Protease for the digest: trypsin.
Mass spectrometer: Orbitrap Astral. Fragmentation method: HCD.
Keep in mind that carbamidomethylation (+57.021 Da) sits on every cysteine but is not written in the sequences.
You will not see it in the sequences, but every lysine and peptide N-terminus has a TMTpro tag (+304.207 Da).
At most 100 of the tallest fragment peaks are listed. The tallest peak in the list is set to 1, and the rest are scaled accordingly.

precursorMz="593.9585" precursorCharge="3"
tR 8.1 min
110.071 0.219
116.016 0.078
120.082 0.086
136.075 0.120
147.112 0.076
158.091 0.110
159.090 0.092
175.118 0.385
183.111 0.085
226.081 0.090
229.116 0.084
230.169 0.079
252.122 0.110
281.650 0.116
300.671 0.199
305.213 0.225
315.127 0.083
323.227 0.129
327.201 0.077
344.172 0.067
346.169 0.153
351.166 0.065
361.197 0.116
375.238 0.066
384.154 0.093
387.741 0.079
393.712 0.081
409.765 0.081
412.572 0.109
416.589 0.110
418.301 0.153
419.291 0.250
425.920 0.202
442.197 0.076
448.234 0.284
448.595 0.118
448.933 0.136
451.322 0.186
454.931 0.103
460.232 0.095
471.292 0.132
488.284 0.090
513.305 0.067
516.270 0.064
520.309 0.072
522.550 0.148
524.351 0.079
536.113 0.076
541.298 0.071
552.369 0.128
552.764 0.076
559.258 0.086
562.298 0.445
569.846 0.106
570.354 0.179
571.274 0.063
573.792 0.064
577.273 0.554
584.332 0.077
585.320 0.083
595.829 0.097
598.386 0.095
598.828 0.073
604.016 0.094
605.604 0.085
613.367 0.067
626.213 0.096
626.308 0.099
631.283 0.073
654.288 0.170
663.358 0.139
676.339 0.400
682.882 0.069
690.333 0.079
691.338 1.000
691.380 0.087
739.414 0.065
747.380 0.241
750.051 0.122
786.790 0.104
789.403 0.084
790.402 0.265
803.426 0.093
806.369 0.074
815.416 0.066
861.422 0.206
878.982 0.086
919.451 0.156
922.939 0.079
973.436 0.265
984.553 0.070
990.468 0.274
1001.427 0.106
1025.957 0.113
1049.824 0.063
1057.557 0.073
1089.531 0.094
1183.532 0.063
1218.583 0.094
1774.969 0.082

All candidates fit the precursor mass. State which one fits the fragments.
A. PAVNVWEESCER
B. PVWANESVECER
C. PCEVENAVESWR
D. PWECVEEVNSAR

C fits best.

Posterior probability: 99%
Ion assignments: y1 at 175.118, y2 at 361.197, y3 at 448.234, y4 at 577.273, y5 at 676.339, y6 at 747.380, y7 at 861.422, y8 at 990.468, y9 at 1089.531, y10 at 1218.583, b2 at 562.298, b3 at 691.338, b4 at 790.402, b5 at 919.451, y1-NH3 at 158.091, y2-NH3 at 344.172, y4-H2O at 559.258, y8-NH3 at 973.436, int(ENA) at 315.127, imm. W at 159.090, cleaved tag at 305.213